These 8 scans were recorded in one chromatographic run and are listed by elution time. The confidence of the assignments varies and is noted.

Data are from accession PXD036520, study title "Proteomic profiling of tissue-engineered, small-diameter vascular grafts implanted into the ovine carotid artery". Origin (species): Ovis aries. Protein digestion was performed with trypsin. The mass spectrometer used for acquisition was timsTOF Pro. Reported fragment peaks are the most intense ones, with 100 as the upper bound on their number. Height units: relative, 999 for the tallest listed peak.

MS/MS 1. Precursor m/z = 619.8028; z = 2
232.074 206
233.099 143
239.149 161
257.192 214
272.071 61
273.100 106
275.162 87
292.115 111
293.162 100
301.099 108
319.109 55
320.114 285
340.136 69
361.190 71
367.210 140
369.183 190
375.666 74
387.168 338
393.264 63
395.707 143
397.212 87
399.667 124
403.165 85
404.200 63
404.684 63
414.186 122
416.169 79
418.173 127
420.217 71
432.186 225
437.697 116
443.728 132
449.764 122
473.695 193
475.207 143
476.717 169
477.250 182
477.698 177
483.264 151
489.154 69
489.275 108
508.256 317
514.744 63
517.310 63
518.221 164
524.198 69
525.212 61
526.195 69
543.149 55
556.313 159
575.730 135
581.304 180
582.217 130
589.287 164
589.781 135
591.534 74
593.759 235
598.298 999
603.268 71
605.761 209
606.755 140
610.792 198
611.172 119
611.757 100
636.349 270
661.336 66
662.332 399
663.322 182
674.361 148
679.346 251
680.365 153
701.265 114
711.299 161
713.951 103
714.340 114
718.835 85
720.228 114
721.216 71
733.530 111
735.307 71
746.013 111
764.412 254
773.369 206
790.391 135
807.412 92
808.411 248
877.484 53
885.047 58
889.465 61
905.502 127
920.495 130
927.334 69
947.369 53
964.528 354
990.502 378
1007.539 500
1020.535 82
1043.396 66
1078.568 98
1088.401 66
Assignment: C(+57.02)ASIQK(+43.01)FGER
Confidence in the match: fair
Could also be: C(+57.02)ASLQK(+43.01)FGER, speculative
The sequence fits with Ile and with Leu.
Interpreted peaks under the best match: 361.190 y3, 508.256 y4, 679.346 y5, 807.412 y6, 920.495 y7, 1007.539 y8, 1078.568 y9, 232.074 b2, 319.109 b3, 432.186 b4, 661.336 y5-H2O, 662.332 y5-NH3, 790.391 y6-NH3, 990.502 y8-NH3, 301.099 b3-H2O, 414.186 b4-H2O, 404.200 a4, 610.792 parent-H2O++

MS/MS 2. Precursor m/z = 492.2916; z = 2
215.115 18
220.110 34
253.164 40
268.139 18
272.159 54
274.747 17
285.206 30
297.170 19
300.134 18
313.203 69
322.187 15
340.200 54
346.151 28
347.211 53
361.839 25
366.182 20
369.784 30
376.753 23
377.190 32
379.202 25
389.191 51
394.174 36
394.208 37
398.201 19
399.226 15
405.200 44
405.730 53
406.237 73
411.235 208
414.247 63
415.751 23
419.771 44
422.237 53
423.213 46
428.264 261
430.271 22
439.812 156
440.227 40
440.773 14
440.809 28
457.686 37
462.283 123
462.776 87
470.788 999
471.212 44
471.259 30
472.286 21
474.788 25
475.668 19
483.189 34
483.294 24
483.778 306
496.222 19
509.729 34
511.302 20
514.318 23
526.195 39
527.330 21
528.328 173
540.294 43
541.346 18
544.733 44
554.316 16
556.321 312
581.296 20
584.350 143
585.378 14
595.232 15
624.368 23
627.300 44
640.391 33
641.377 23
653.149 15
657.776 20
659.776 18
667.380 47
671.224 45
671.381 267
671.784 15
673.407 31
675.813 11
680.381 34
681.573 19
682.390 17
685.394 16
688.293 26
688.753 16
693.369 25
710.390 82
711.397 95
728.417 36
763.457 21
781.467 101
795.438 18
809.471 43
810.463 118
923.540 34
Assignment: (+43.01)-LRSGVPGVR
Confidence in the match: good
Could also be: none in contention
Interpreted peaks: 428.264 y4, 527.330 y5, 584.350 y6, 671.381 y7, 414.247 y8++, 313.203 b2, 556.321 b5, 710.390 b7, 809.471 b8, 411.235 y4-NH3, 810.463 y8-NH3, 405.730 y8-NH3++, 440.227 b4-NH3, 693.369 b7-NH3, 285.206 a2, 528.328 a5, 781.467 a8, 483.294 parent-H2O++, 483.778 parent-NH3++

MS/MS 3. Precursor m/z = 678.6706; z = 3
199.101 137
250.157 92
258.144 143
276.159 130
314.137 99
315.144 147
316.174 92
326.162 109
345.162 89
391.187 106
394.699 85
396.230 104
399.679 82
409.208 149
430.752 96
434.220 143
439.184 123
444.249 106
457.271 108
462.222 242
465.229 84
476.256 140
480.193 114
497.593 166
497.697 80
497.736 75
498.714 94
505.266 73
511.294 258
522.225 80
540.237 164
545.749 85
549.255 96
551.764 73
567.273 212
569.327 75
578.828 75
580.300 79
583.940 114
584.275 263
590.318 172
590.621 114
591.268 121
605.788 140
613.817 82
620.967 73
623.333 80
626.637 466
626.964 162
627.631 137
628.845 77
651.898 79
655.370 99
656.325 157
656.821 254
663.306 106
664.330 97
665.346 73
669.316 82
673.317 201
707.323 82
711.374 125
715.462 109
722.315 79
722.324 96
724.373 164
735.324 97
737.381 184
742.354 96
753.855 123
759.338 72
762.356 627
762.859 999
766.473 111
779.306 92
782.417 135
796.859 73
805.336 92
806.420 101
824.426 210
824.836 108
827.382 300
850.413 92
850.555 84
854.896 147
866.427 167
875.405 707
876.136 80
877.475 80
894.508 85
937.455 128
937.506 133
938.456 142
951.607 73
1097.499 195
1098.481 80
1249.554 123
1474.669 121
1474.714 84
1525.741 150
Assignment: (+43.01)-LKPEPDTLC(+57.02)AEFKADEK
Confidence in the match: fair
Could also be: none in contention
Interpreted peaks: 276.159 y2, 391.187 y3, 462.222 y4, 590.318 y5, 737.381 y6, 866.427 y7, 937.455 y8, 1097.499 y9, 549.255 y9++, 605.788 y10++, 656.325 y11++, 762.356 y13++, 875.405 y15++, 583.940 y15+++, 626.637 y16+++, 511.294 b4, 824.426 b7, 937.506 b8, 258.144 y2-H2O, 540.237 y9-H2O++, 753.855 y13-NH3++, 806.420 b7-H2O, 314.137 internal PDT, 345.162 internal LC(+57.02)A, 439.184 internal PEPD, 476.256 internal AEFK, 762.859 y13++ isotope, 938.456 y8 isotope

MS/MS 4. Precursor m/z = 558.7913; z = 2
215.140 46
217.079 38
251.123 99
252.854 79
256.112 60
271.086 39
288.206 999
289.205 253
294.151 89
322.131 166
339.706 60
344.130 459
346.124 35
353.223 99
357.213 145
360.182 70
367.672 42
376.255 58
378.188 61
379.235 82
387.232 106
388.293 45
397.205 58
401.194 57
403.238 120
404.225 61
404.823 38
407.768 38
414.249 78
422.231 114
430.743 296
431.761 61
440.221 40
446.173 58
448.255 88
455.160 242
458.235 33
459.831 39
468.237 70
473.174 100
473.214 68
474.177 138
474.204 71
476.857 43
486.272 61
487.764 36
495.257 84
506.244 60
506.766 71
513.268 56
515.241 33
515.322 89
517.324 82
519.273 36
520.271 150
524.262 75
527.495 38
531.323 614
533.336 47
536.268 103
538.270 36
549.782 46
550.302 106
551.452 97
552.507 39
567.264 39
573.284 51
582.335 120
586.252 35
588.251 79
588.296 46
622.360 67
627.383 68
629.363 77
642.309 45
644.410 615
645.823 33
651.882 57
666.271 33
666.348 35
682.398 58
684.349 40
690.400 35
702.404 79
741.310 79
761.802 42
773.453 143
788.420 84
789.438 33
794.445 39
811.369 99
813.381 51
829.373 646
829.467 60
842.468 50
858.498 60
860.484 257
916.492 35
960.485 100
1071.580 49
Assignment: C(+39.99)ISELKDIR
Confidence in the match: fair
Could also be: none in contention
Interpreted peaks: 288.206 y2, 403.238 y3, 531.323 y4, 644.410 y5, 773.453 y6, 387.232 y6++, 860.484 y7, 430.743 y7++, 344.130 b3, 473.174 b4, 586.252 b5, 829.373 b7, 627.383 y5-NH3, 842.468 y7-H2O, 422.231 y7-NH3++, 455.160 b4-H2O, 811.369 b7-H2O, 549.782 parent-H2O++, 357.213 internal LKD

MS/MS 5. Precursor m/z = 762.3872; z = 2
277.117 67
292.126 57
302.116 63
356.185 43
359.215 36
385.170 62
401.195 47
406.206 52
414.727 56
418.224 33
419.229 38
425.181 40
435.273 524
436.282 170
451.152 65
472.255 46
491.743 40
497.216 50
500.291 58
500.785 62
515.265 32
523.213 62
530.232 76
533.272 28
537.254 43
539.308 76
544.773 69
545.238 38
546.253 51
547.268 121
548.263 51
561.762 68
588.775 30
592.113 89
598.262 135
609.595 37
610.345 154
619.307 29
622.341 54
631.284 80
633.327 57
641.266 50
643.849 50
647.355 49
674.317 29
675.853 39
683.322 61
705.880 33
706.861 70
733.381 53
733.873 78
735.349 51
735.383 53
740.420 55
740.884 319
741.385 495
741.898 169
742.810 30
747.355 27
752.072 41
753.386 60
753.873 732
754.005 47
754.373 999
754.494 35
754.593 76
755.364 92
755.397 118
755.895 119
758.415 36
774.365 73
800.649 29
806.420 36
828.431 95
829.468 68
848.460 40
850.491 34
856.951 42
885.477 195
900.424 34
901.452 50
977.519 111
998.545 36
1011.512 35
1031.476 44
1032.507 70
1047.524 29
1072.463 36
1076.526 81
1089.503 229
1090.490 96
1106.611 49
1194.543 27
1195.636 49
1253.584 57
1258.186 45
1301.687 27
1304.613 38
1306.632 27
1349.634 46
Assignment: (+43.01)-ARFEELNADLFR
Confidence in the match: fair
Could also be: none in contention
Interpreted peaks: 435.273 y3, 735.383 y6, 848.460 y7, 977.519 y8, 418.224 b3, 547.268 b4, 1089.503 b9, 1349.634 b11, 533.272 y4-NH3, 544.773 y9-H2O++, 401.195 b3-NH3, 530.232 b4-NH3, 1072.463 b9-NH3, 753.386 parent-H2O++, 753.873 parent-NH3++, 754.373 parent-NH3++ isotope

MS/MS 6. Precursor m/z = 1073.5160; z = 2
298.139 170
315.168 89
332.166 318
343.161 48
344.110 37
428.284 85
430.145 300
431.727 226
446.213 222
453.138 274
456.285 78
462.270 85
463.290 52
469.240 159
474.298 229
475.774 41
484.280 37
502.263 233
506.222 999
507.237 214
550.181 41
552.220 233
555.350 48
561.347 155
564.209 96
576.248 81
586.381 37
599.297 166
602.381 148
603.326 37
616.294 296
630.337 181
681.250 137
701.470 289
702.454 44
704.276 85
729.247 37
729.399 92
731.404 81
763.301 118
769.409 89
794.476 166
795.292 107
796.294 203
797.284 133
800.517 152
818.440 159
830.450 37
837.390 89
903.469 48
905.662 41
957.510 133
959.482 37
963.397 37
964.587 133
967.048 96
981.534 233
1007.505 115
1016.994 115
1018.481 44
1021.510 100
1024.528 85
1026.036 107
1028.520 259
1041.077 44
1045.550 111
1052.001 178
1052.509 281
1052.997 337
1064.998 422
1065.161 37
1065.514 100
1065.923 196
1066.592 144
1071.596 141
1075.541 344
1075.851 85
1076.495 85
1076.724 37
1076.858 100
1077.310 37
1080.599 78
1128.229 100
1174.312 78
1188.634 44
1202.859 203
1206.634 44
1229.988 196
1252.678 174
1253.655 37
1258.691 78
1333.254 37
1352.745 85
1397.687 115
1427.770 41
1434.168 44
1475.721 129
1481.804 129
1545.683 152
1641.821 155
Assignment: (+43.01)-ADIYC(+57.02)EVC(+57.02)EYVVKEVVK
Confidence in the match: tentative
Could also be: none in contention
Interpreted peaks: 474.298 y4, 602.381 y5, 800.517 y7, 1252.678 y10, 343.161 b3, 506.222 b4, 795.292 b6, 456.285 y4-H2O, 1007.505 y16-H2O++, 315.168 a3, 1064.998 parent-NH3++

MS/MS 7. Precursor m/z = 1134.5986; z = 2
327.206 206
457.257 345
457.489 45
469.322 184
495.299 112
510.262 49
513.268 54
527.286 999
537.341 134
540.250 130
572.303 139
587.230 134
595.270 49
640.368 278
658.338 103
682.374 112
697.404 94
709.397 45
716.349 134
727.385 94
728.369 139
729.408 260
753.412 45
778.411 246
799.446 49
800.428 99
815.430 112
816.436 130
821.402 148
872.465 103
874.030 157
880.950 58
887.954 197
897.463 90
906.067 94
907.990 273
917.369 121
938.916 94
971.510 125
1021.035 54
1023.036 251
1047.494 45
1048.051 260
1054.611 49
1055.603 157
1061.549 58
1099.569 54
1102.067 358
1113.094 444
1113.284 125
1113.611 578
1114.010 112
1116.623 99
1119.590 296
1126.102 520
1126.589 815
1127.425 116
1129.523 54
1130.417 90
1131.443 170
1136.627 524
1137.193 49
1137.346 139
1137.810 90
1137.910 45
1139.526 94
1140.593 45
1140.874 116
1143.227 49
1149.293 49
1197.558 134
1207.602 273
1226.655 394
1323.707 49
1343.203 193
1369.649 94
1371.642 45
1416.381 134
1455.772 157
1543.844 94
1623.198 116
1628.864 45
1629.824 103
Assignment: (+43.01)-LAVEALSSLDGDLAGRYYALK
Confidence in the match: good
Could also be: none in contention
Interpreted peaks: 1054.611 y9, 1226.655 y11, 971.510 y18++, 1021.035 y19++, 327.206 b3, 527.286 b5, 640.368 b6, 1099.569 b11, 887.954 b17++, 1061.549 b20++, 1048.051 y20-NH3++, 709.397 b7-H2O, 1126.102 parent-NH3++

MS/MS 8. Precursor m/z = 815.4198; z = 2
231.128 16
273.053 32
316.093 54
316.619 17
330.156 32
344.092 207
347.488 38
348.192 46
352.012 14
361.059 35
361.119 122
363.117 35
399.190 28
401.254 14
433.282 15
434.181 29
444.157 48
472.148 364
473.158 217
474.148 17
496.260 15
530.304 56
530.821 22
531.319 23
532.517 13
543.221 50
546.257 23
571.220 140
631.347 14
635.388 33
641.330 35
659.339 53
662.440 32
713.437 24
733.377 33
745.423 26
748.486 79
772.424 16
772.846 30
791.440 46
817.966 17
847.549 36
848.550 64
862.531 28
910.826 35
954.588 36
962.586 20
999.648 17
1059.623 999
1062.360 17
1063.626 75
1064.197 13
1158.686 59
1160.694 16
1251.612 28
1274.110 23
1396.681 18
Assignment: C(+57.02)EAQ(-17.03)VPDVSFLLLR
Confidence in the match: speculative
Could also be: none in contention
Interpreted peaks: 748.486 y6, 847.549 y7, 962.586 y8, 1059.623 y9, 530.304 y9++, 1158.686 y10, 361.119 b3, 472.148 b4, 571.220 b5, 444.157 a4, 543.221 a5, 348.192 internal SFL, 399.190 internal PDVS, 546.257 internal PDVSF, 659.339 internal PDVSFL